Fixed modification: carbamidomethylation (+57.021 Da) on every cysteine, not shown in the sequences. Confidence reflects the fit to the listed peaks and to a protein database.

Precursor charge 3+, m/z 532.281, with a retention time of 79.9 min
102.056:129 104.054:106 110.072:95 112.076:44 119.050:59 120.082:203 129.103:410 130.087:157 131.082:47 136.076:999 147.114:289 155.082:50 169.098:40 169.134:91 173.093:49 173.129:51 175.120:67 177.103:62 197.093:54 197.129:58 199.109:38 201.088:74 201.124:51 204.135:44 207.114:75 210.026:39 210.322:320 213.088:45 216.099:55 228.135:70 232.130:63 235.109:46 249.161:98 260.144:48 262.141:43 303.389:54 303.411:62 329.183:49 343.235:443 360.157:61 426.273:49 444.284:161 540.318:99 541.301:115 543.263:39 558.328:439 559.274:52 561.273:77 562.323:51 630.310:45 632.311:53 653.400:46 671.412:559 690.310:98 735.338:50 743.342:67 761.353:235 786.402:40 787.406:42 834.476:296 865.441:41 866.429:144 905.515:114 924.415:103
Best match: MKETAEAYLNTPVK (99%)
Modifications: none | Calculated monoisotopic mass: 1593.8072 Da | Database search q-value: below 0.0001 | Protein match: Heat shock 70 kDa protein cognate 5 (Hsc70-5, P29845) | Protein positions: 174-187 | Species: Drosophila melanogaster | Measured neutral mass: 1593.821 Da
Interpreted peaks: imm Y at 136.076 | y6 at 671.412 | y3 at 343.235 | y5 at 558.328 | y1-H2O at 129.103 | y7 at 834.476 | y1 at 147.114 | b7 at 761.353 | y4 at 444.284 | y1-NH3 at 130.087 | imm E at 102.056 | y5-NH3 at 541.301 | y8 at 905.515 | imm M at 104.054 | b8 at 924.415 | y5-H2O at 540.318 | b6 at 690.310 | int(PV-CO) at 169.134 | b5 at 561.273 | int(AY-CO) at 207.114 | int(AE) at 201.088 | int(LN) at 228.135 | b7-H2O at 743.342 | int(PV) at 197.129 | int(NT) at 216.099 | int(TA-H2O) at 155.082 | int(TA) at 173.093 | y4-H2O at 426.273 | int(LNT) at 329.183 | b2 at 260.144 | y6-H2O at 653.400 | int(AY) at 235.109 | b5-H2O at 543.263 | int(TP) at 199.109

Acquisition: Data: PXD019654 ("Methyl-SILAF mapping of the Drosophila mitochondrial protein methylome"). The sample comes from Drosophila melanogaster. Enzymatic digestion was performed using trypsin. Fragmentation: HCD.